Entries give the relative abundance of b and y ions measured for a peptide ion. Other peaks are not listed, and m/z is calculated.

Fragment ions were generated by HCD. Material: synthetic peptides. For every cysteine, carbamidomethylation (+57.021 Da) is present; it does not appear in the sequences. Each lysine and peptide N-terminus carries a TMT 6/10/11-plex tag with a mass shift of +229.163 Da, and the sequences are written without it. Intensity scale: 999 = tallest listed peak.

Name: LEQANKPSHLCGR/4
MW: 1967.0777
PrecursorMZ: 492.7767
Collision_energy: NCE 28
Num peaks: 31
175.119 30 y1
232.140 30 y2
253.131 40 y4²⁺
321.661 230 y5²⁺
343.254 80 b1
365.177 50 y6²⁺
392.171 320 y3
395.224 80 y8³⁺
413.703 440 y7²⁺
433.238 30 y9³⁺
456.917 50 y10³⁺
472.297 410 b2
488.617 230 b9³⁺
499.603 30 y11³⁺
505.255 529 y4
526.312 80 b10³⁺
542.617 20 y12³⁺
571.850 999 b6²⁺
579.655 20 b11³⁺
592.332 150 y8²⁺
598.663 30 b12³⁺
600.355 300 b3
642.314 180 y5
649.353 180 y9²⁺
663.893 210 b8²⁺
671.393 140 b4
684.872 90 y10²⁺
729.346 130 y6
732.422 70 b9²⁺
785.435 30 b5
826.399 360 y7

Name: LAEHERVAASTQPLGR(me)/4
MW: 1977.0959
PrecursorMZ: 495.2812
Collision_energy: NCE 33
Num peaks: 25
189.135 40 y1
228.650 210 y4²⁺
246.156 110 y2
340.700 20 b4²⁺
343.254 20 b1
359.240 130 y3
379.219 60 b8³⁺
402.898 70 b9³⁺
405.221 10 b5²⁺
414.291 10 b2
431.909 60 b10³⁺
456.293 999 y4
465.591 20 b11³⁺
479.264 10 y13³⁺
483.272 30 b6²⁺
508.277 10 b12³⁺
532.806 20 b7²⁺
543.334 40 b3
568.325 140 b8²⁺
584.352 30 y5
603.843 250 b9²⁺
647.359 260 b10²⁺
685.399 20 y6
697.883 200 b11²⁺
761.912 80 b12²⁺

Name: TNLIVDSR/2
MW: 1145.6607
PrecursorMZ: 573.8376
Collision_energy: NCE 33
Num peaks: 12
175.119 70 y1
262.151 999 y2
331.218 40 b1
445.261 50 b2
558.345 130 b3
589.330 10 y5
671.429 130 b4
702.414 10 y6
770.497 70 b5
816.457 30 y7
885.524 649 b6
972.556 20 b7

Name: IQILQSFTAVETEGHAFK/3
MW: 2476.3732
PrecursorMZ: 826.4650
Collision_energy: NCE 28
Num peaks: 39
343.254 255 b1
366.224 734 y4²⁺
376.276 408 y1
394.734 459 y5²⁺
459.256 173 y6²⁺
471.313 184 b2
509.780 459 y7²⁺
523.344 989 y2
574.301 316 y8²⁺
584.397 245 b3
594.381 999 y3
623.835 235 y9²⁺
659.354 163 y10²⁺
697.481 275 b4
709.878 133 y11²⁺
731.440 387 y4
783.412 61 y12²⁺
788.462 714 y5
890.957 102 y14²⁺
912.572 153 b6
917.504 255 y6
942.507 449 b15²⁺
947.499 112 y15²⁺
978.025 428 b16²⁺
1004.041 51 y16²⁺
1018.552 326 y7
1051.560 153 b17²⁺
1059.640 102 b7
1068.070 102 y17²⁺
1147.594 336 y8
1231.725 153 b9
1246.663 133 y9
1317.700 82 y10
1330.793 133 b10
1418.748 51 y11
1459.836 82 b11
1560.883 20 b12
1689.926 31 b13
1746.948 51 b14

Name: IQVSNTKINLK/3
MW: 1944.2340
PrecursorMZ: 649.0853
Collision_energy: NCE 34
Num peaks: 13
343.254 749 b1
376.276 500 y1
471.313 500 b2
489.360 250 y2
570.381 250 b3
603.403 500 y3
615.385 749 b7²⁺
671.927 250 b8²⁺
688.437 500 y8²⁺
716.487 250 y4
728.948 250 b9²⁺
737.971 500 y9²⁺
802.001 999 y10²⁺

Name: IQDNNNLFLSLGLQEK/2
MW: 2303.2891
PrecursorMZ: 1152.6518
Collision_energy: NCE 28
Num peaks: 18
343.254 338 b1
376.276 384 y1
471.313 230 b2
505.318 246 y2
586.340 907 b3
633.377 246 y3
803.482 999 y5
814.426 138 b5
916.567 184 y6
928.469 184 b6
1003.599 430 y7
1041.553 338 b7
1116.683 446 y8
1188.621 400 b8
1263.751 430 y9
1301.705 369 b9
1388.737 138 b10
1501.821 138 b11

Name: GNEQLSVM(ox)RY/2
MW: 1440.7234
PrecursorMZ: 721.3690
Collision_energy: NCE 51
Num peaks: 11
182.081 30 y1
287.192 200 b1
336.163 10 y5²⁺
338.182 120 y2
401.235 450 b2
530.277 849 b3
658.336 999 b4
771.420 210 b5
858.452 140 b6
957.520 20 b7
1041.503 10 y8

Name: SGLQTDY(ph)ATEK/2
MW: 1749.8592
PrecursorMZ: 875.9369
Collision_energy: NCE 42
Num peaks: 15
317.202 500 b1
374.224 809 b2
376.276 999 y1
487.308 789 b3
505.318 380 y2
606.366 320 y3
615.366 509 b4
677.403 250 y4
716.414 110 b5
831.441 629 b6
920.433 140 y5
1035.460 50 y6
1074.471 70 b7
1136.507 60 y7
1145.508 30 b8

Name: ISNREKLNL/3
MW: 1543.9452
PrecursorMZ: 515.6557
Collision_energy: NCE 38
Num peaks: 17
132.102 152 y1
246.145 326 y2
343.254 739 b1
350.719 456 b4²⁺
359.229 43 y3
415.240 217 b5²⁺
430.286 434 b2
501.319 261 y6²⁺
544.329 413 b3
558.340 174 y7²⁺
593.869 109 b6²⁺
601.856 999 y8²⁺
650.411 65 b7²⁺
700.430 65 b4
716.487 239 y4
829.473 109 b5
845.529 239 y5

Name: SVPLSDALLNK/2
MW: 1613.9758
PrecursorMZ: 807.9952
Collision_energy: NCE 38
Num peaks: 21
317.202 999 b1
376.276 300 y1
416.271 989 b2
490.319 360 y2
513.323 40 b3
600.363 30 y9²⁺
603.403 280 y3
626.407 90 b4
713.440 50 b5
716.487 120 y4
787.524 280 y5
828.466 220 b6
899.504 120 b7
902.551 70 y6
989.583 130 y7
1012.588 120 b8
1102.667 40 y8
1125.672 60 b9
1199.720 440 y9
1239.715 30 b10
1298.788 30 y10

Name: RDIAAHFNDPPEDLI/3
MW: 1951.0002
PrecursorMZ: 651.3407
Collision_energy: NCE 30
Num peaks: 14
132.102 80 y1
245.186 60 y2
447.261 50 b6²⁺
520.796 50 b7²⁺
577.817 90 b8²⁺
586.308 30 y5
635.331 999 b9²⁺
683.361 110 y6
683.857 120 b10²⁺
756.457 20 b5
796.905 40 b12²⁺
854.418 480 b13²⁺
910.960 60 b14²⁺
1269.654 110 b9

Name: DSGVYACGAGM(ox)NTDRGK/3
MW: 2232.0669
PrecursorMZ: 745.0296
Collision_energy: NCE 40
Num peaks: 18
295.203 879 y3²⁺
345.197 579 b1
352.716 200 y4²⁺
376.276 190 y1
403.240 40 y5²⁺
433.297 430 y2
460.262 180 y6²⁺
489.251 480 b3
588.319 999 b4
706.335 20 y11²⁺
751.382 629 b5
822.419 410 b6
919.516 30 y6
944.946 30 y16²⁺
982.450 120 b7
1039.472 170 b8
1110.509 100 b9
1167.530 60 b10

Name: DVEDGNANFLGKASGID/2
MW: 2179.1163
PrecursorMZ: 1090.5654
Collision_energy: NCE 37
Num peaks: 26
345.197 839 b1
444.266 320 b2
462.219 10 y5
573.308 360 b3
688.335 999 b4
745.357 120 b5
819.477 120 y6
859.399 290 b6
859.959 350 b12²⁺
876.499 440 y7
895.478 210 b13²⁺
930.437 180 b7
938.994 150 b14²⁺
967.505 210 b15²⁺
989.583 150 y8
1024.047 80 b16²⁺
1044.479 220 b8
1136.651 80 y9
1191.548 150 b9
1250.694 70 y10
1304.632 100 b10
1321.731 40 y11
1361.653 30 b11
1435.774 20 y12
1492.796 90 y13
1607.823 20 y14

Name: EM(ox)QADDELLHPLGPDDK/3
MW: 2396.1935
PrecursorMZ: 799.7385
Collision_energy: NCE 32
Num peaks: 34
352.195 70 y4²⁺
359.213 60 b1
376.276 430 y1
380.706 90 y5²⁺
437.248 30 y6²⁺
485.774 420 y7²⁺
491.303 260 y2
506.248 30 b2
554.303 160 y8²⁺
606.330 50 y3
610.845 20 y9²⁺
634.307 50 b3
667.388 20 y10²⁺
703.382 280 y4
705.344 60 b4
714.337 200 b10²⁺
731.909 30 y11²⁺
760.404 629 y5
762.864 30 b11²⁺
789.422 20 y12²⁺
819.406 50 b12²⁺
820.371 90 b5
847.917 40 b13²⁺
873.488 200 y6
882.454 10 y14²⁺
935.398 120 b6
953.956 10 b15²⁺
970.541 999 y7
1011.470 10 b16²⁺
1064.440 260 b7
1107.600 40 y8
1177.524 260 b8
1290.609 350 b9
1427.667 40 b10